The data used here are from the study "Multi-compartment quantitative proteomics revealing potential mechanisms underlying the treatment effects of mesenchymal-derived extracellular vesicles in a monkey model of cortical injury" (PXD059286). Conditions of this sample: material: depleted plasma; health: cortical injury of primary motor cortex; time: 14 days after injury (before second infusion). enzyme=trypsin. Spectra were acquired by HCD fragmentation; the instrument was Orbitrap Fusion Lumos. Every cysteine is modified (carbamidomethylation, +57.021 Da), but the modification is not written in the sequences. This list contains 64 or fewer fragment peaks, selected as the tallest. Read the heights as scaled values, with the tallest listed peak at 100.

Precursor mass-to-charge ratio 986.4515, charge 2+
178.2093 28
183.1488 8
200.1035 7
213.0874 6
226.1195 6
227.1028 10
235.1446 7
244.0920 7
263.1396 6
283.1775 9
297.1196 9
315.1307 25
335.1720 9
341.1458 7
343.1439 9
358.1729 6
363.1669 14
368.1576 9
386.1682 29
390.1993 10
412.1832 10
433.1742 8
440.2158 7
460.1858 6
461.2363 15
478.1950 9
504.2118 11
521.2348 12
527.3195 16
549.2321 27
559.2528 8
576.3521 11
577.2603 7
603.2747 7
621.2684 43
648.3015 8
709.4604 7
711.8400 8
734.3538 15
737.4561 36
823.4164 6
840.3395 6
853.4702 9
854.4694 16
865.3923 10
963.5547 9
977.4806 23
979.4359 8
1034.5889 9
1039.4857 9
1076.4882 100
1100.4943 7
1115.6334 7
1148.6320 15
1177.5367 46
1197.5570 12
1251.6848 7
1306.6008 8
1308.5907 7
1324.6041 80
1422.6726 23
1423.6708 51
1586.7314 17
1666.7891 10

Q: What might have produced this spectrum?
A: ADAGAYVFTPNMICAGGEK
Match confidence: secure

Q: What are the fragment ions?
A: 390.1993 -> y4, 461.2363 -> y5, 621.2684 -> y6, 734.3538 -> y7, 865.3923 -> y8, 979.4359 -> y9, 1076.4882 -> y10, 1177.5367 -> y11, 1324.6041 -> y12, 1423.6708 -> y13, 1586.7314 -> y14, 315.1307 -> b4, 386.1682 -> b5, 549.2321 -> b6, 648.3015 -> b7, 1306.6008 -> y12-H2O, 297.1196 -> b4-H2O, 368.1576 -> b5-H2O, 358.1729 -> a5, 521.2348 -> a6, 200.1035 -> internal AGA, 235.1446 -> internal YV-CO, 244.0920 -> internal DAG, 263.1396 -> internal YV, 343.1439 -> internal PNM, 363.1669 -> internal AGAY

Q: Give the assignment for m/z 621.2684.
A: Assignment for m/z 621.2684: y6, i.e. the last 6 residues (CAGGEK), charge 1+.

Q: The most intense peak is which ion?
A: That's y10 at m/z 1076.4882, in other words the last 10 residues (PNMICAGGEK), charge 1+.